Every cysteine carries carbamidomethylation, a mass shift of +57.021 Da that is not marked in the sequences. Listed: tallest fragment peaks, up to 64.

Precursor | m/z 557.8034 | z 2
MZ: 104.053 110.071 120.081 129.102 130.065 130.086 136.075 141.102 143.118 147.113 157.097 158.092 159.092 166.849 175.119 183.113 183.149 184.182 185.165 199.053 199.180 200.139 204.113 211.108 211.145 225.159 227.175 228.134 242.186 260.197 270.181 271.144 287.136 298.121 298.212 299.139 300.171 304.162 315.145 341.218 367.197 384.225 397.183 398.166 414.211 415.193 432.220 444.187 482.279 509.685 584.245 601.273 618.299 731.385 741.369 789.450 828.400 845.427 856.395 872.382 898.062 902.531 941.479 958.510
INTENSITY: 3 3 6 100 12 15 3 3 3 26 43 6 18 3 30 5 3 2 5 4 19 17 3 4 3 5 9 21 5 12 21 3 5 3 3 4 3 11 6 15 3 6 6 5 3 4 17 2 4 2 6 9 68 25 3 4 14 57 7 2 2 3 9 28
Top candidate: (carb)-LLNIWQER, probability 99%
Modifications: carbamylation on the N-terminus
Molecular formula: C50H79N15O14
Calculated mass: 1113.5931 Da
Precursor error: -0.8 ppm
Matched intensity: 72%
From protein: Regulation of nuclear pre-mRNA domain-containing protein 1B (RPRD1B, Q9NQG5)
Order taken from the database: none
Labelled peaks:
m/z 129.102: a1
m/z 157.097: b1
m/z 158.092: y1-NH3
m/z 159.092: immonium W
m/z 175.119: y1
m/z 200.139: LN-CO internal
m/z 228.134: LN internal
m/z 242.186: a2
m/z 270.181: b2
m/z 287.136: y2-NH3
m/z 300.171: IW internal
m/z 304.162: y2
m/z 315.145: WQ internal
m/z 341.218: LNI internal
m/z 367.197: b3-NH3
m/z 384.225: b3
m/z 414.211: y3-H2O
m/z 415.193: y3-NH3
m/z 432.220: y3
m/z 444.187: WQE internal
m/z 601.273: y4-NH3
m/z 618.299: y4
m/z 731.385: y5
m/z 828.400: y6-NH3
m/z 845.427: y6
m/z 941.479: y7-NH3
m/z 958.510: y7

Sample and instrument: The sample was taken from Homo sapiens. Recorded for this sample: clinical group: histologically normal; time: adult; material: CD4+ T cells; extract: basic reversed-phase peptide fractionation; method: basic reversed-phase fractionation, LTQ Orbitrap Velos; fraction: 02. Digested with trypsin. Fragmentation type: HCD.